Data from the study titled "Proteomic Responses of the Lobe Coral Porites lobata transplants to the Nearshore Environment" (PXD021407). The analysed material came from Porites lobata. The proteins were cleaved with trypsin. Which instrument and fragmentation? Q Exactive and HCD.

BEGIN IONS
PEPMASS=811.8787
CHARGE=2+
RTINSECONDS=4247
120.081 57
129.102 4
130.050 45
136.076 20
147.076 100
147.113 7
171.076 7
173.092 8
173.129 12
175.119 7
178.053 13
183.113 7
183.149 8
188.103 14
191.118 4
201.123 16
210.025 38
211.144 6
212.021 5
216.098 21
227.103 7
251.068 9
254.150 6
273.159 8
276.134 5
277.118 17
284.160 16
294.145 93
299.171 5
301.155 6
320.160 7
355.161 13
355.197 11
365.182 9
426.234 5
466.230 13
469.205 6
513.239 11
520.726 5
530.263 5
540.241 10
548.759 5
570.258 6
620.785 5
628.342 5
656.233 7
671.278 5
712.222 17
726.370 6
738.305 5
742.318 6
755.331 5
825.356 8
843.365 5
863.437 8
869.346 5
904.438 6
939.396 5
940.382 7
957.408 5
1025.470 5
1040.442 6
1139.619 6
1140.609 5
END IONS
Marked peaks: 120.081: immonium F | 130.050: y1-NH3 | 147.076: y1 | 173.092: internal AT | 173.129: internal TV-CO | 183.113: internal TV-H2O | 188.103: a2 | 201.123: internal TV | 216.098: b2 | 227.103: internal PE | 276.134: y2-H2O | 277.118: y2-NH3 | 294.145: y2 | 320.160: internal TAF | 355.161: internal PEQ | 365.182: y3 | 466.230: y4 | 469.205: internal PEQN | 540.241: internal PEQNA | 671.278: internal PEQNAM | 738.305: b7-NH3 | 755.331: b7 | 869.346: b8-NH3 | 939.396: b9-H2O | 940.382: b9-NH3 | 957.408: b9 | 1040.442: b10-H2O
Plausible peptides:
- NTPEQNAMATVTAFQ 0.99
Modified residues: none | Elemental formula: C68H107N19O25S | Calculated mass: 1621.7406 Da | Mass error: +1.4 ppm | Explained intensity: 62% | Bond coverage: 7 of 14 | Protein: Fructose-bisphosphate aldolase (PLOB_00017641, A0ABN8NH48) | Taxon: Porites lobata | Peptide ends: one end was not made by the enzyme | Order not shown by the fragments: N1-T2, P3-A7, M8-A9, T10-V11